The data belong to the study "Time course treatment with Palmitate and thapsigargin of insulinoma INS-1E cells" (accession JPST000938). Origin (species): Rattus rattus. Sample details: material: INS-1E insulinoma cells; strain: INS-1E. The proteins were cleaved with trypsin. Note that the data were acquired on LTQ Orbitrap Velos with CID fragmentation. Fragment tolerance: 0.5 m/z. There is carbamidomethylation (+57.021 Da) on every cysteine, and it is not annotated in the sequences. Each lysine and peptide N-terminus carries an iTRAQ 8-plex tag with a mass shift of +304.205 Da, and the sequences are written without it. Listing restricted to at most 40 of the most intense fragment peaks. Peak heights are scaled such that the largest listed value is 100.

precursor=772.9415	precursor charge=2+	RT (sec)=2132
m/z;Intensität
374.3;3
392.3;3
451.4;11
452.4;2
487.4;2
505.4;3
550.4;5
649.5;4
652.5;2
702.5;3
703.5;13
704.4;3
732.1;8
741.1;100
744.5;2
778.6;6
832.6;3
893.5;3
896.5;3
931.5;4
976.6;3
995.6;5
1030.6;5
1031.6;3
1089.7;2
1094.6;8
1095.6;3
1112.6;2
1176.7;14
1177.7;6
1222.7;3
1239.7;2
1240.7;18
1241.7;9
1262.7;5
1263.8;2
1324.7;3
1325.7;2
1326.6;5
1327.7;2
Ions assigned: y1+ 451.4 | y2+ 550.4 | y3+ 649.5 | y4+ 778.6 | b1+ 392.3 | b2+ 505.4 | b3+ 652.5 | b5+ 896.5 | b6+ 995.6 | b7+ 1094.6 | b2-H2O+ 487.4 | y1+ isotope 452.4 | b7+ isotope 1095.6
Top candidate: SLM[+15.9949]DEVVK
Estimated probability: 90%
Modified residues: oxidation on M3; Chemical formula: C53[13C]14H117N15[15N]2O21S; Calculated monoisotopic mass: 1543.8741 Da; Precursor error: -3.7 ppm; Share of listed intensity explained: 20%; Source protein: Phosphoglycerate kinase 1 (Pgk1, P16617); Observed mass: 1543.868 Da; Residues the ladder does not order: none